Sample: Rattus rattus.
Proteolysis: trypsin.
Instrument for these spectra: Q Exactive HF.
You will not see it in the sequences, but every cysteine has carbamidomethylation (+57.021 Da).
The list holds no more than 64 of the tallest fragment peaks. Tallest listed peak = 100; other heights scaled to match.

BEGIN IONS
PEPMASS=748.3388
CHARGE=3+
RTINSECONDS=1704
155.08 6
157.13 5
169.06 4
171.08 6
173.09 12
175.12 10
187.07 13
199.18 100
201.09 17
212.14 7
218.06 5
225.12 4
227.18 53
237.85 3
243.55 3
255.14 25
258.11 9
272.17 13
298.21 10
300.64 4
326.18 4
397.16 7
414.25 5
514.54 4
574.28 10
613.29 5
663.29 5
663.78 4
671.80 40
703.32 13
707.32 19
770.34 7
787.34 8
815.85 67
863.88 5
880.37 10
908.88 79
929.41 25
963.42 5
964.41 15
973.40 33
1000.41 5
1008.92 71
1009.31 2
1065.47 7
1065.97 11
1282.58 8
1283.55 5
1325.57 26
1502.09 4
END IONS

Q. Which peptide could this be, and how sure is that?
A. LLAEGEGCAPCRPEECAAPR [0.99]

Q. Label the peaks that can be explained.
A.
169.06,internal EG-H2O
173.09,internal AE-CO
175.12,y1
187.07,internal EG
199.18,a2
201.09,internal AE
218.06,internal GC
227.18,b2
255.14,y2-NH3
258.11,internal AEG
272.17,y2
298.21,b3
326.18,y3-NH3
414.25,y4
574.28,y5
663.29,y11-NH3²⁺
671.80,y11²⁺
703.32,y6
707.32,y12²⁺
787.34,y13²⁺
815.85,y14²⁺
880.37,y15²⁺
908.88,y16²⁺
929.41,y8
964.41,y17-H2O²⁺
973.40,y17²⁺
1000.41,y18-NH3²⁺
1008.92,y18²⁺
1325.57,y11-NH3

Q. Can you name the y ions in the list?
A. y1, y2, y4, y5, y6, y8, y11, y12, y13, y14, y15, y16, y17 and y18.